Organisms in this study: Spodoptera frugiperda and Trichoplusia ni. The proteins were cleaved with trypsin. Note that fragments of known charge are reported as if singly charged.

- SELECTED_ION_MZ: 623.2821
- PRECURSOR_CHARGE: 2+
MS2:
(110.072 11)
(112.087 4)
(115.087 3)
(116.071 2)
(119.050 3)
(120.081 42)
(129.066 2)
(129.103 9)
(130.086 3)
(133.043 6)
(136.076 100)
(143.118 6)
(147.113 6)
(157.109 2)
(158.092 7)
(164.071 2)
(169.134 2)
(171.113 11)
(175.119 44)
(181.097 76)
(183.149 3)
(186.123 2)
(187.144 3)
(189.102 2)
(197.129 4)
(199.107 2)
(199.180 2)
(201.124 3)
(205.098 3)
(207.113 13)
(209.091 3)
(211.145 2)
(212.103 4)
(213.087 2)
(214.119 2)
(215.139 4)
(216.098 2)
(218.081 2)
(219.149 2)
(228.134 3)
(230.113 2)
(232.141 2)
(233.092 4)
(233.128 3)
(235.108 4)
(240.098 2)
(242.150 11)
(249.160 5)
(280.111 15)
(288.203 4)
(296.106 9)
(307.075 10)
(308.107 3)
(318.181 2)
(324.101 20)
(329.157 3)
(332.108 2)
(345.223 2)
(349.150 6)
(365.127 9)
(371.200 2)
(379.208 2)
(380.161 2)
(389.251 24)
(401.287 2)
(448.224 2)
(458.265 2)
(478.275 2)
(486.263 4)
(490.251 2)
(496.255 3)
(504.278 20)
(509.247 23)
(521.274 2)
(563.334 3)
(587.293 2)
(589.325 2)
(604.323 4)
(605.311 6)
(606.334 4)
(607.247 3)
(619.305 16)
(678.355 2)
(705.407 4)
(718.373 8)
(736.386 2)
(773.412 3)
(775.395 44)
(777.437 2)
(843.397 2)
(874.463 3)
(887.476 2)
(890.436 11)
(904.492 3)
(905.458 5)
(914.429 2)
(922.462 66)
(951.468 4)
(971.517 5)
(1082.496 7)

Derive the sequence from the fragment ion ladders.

For the precursor at m/z 623.2821 in charge state 2+, the neutral mass is 1244.550 Da.

y-ion series, C-terminus onward, starting at 19.018 (water plus a proton):
y1 175.119: +156.101 = R
y2 288.203: +113.084 = L/I
y3 389.251: +101.048 = T
y4 504.278: +115.027 = D
y5 619.305: +115.027 = D
y6 718.373: +99.068 = V
y7 775.395: +57.022 = G
y8 922.462: +147.067 = F
y9 1082.496: +160.034 = C(+57.02)
Whole peptide (MH+) minus the last y ion: 163.06 = Y

The match is the peptide YC(cam)FGVDDTLR. Its calculated mass is 1244.550 Da. Caveat: nothing in these steps tells L from I.

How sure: secure
Ions assigned: 136.08 [immonium Y], 922.46 [y8], 775.40 [y7], 175.12 [y1], 120.08 [immonium F], 389.25 [y3], 504.28 [y4], 324.10 [b2], 619.31 [y5], 280.11 [C(cam)F-CO internal], 296.11 [a2], 365.13 [C(cam)FG internal], 718.37 [y6], 158.09 [y1-NH3], 1082.50 [y9], 133.04 [immonium C(cam)], 215.14 [TL internal], 197.13 [TL-H2O internal], 486.26 [y4-H2O], 288.20 [y2], 112.09 [immonium R-NH3], 308.11 [C(cam)F internal], 205.10 [FG internal], 187.14 [TL-CO internal], 332.11 [DDT internal], 157.11 [y1-H2O]